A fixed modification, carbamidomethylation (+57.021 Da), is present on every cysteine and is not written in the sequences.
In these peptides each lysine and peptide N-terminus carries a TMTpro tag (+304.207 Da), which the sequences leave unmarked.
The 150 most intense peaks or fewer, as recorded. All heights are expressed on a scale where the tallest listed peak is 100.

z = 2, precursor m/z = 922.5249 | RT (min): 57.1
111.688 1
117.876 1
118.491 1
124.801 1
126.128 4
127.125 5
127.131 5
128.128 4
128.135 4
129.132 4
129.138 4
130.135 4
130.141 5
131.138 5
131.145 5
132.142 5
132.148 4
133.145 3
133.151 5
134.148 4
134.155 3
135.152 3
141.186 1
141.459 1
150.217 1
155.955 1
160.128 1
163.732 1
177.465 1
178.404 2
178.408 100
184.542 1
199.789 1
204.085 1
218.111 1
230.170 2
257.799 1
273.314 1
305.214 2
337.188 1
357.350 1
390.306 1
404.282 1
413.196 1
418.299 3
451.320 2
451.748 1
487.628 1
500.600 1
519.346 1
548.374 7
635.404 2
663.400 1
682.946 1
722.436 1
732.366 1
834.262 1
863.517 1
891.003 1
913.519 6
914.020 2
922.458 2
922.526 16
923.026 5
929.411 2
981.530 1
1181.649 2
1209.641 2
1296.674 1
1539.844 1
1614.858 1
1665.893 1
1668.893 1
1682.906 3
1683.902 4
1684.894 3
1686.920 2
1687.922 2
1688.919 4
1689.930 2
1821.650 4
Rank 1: LTGSLSGW(ox)SSPK
How sure: more likely than not, 75%
Identified fragments: 126.13 tag reporter, 127.13 tag reporter, 127.13 tag reporter, 128.13 tag reporter, 128.14 tag reporter, 129.13 tag reporter, 129.14 tag reporter, 130.14 tag reporter, 130.14 tag reporter, 131.14 tag reporter, 131.15 tag reporter, 132.14 tag reporter, 132.15 tag reporter, 133.15 tag reporter, 133.15 tag reporter, 134.15 tag reporter, 134.16 tag reporter, 135.15 tag reporter, 305.21 tag ion, 390.31 a1, 418.30 b1, 451.32 y1, 519.35 b2, 548.37 y2, 635.40 y3, 663.40 b4, 722.44 y4, 863.52 b6, 913.52 precursor-18^2, 914.02 precursor-18^2 M+1, 922.53 precursor^2, 923.03 precursor^2 M+1, 981.53 y6, 1181.65 y8, 1209.64 b9, 1296.67 b10

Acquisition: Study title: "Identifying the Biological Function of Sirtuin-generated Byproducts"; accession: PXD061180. The sample under study is from Homo sapiens. Experimental condition: strain: HCT116; material: cell lysate; extract: soluble fraction after 48-58 °C heat gradient; multiplexed treatments: water control, O-acetyl-ADP-ribose, ADP-ribose, nicotinamide, NAD, AMP (1 mM each). The sample was digested using trypsin. Instrument = Orbitrap Fusion Lumos; fragmentation = HCD.